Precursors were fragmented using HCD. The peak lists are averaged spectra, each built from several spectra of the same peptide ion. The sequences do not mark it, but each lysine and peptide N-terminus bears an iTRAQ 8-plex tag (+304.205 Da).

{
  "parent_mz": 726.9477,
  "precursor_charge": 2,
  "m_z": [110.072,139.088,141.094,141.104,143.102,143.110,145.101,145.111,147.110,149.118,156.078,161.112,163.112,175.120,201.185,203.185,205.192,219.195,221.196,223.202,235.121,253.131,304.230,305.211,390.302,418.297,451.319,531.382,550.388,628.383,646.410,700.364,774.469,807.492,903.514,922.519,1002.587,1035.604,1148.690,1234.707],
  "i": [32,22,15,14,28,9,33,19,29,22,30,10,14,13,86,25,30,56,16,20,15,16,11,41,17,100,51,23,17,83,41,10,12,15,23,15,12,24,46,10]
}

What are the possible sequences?
IIDQEVK (prob. 99%)

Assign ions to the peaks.
tag ion 305.211
a1 390.302
b1 418.297
y1 451.319
b2 531.382
y2 550.388
b3 646.410
b4 774.469
y4 807.492
b5 903.514
y5 922.519
b6 1002.587
y6 1035.604